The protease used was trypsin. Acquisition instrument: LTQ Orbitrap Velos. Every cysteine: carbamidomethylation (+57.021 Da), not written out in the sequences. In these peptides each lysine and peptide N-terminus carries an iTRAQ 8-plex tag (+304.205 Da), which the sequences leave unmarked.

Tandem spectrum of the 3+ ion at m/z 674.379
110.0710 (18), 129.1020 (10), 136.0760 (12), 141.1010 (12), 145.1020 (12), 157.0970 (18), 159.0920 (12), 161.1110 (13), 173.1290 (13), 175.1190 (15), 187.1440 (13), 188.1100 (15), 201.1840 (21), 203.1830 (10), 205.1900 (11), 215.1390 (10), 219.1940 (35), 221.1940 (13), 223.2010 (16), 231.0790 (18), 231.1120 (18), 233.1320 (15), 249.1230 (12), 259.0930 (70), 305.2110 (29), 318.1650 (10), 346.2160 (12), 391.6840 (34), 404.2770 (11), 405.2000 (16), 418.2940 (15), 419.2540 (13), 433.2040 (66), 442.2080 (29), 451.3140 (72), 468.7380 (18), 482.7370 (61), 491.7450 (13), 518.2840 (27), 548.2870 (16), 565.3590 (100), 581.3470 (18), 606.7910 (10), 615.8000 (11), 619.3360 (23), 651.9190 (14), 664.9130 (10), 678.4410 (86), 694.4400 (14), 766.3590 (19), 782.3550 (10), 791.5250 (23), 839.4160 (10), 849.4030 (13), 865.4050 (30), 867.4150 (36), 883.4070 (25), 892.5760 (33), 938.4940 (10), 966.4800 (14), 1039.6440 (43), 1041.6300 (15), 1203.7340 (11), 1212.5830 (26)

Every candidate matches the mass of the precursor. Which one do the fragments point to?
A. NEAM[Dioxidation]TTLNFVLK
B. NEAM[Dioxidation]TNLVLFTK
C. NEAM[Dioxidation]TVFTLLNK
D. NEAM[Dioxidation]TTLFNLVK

Best fit: C
Matching b and y ions: 5 for A, 5 for B, 10 for C and 5 for D.

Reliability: 0.90
What each peak is: 305.2110 cleaved tag | 419.2540 b1 | 451.3140 y1 | 565.3590 y2 | 619.3360 b3 | 678.4410 y3 | 782.3550 b4 | 791.5250 y4 | 865.4050 b5-H2O | 883.4070 b5 | 892.5760 y5 | 1039.6440 y6 | 1212.5830 b8-H2O